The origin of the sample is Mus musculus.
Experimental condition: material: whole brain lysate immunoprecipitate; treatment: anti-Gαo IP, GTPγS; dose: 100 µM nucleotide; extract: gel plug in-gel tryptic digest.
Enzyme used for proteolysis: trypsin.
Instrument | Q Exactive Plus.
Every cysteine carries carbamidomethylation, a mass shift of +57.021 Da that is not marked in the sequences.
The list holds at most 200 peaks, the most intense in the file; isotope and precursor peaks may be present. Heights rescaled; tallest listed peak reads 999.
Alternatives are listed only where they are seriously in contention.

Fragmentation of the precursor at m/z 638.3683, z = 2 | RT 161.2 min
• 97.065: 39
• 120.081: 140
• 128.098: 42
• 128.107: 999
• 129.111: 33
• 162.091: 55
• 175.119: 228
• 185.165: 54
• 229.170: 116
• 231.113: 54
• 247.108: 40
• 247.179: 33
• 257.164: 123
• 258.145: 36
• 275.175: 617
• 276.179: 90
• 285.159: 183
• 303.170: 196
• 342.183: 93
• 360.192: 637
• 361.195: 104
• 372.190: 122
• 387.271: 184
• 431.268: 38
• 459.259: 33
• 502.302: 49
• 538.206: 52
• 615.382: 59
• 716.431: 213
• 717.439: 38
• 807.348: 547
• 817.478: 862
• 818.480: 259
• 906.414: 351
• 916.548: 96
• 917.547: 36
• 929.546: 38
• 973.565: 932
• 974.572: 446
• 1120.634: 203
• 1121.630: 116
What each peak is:
m/z 175.119: y(1) +R
m/z 387.271: y(3) +IV
m/z 502.302: y(4) +D
m/z 615.382: y(5) +L
m/z 716.431: y(6) +T
m/z 817.478: y(7) +T
m/z 916.548: y(8) +V
m/z 973.565: y(9) +G
m/z 1120.634: y(10) +F
m/z 303.170: b(2) +[Acetyl]-IF
m/z 360.192: b(3) +G
m/z 459.259: b(4) +V
m/z 257.164: y(2)-17
m/z 285.159: b(2)-18
m/z 342.183: b(3)-18
m/z 128.107: a(1)
m/z 275.175: a(2)
m/z 431.268: a(4)
m/z 258.145: internal-GVT
m/z 120.081: F immonium
m/z 129.111: a(1) M+1
m/z 276.179: a(2) M+1
m/z 361.195: b(3) M+1
m/z 717.439: y(6) M+1
m/z 818.480: y(7) M+1
m/z 917.547: y(8) M+1
m/z 974.572: y(9) M+1
m/z 1121.630: y(10) M+1
Possible sequences:
- [Acetyl]-IFGVTTLDIVR, probability 85%
Chemical formula: C59H98N14O17
Monoisotopic mass: 1274.7234 Da
Precursor error: -1.1 ppm
Explained intensity: 82%
Backbone bonds with an ion: 9 of 10
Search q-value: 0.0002
Measured neutral mass: 1274.722 Da
Order not fixed by the main ion series: I9-V10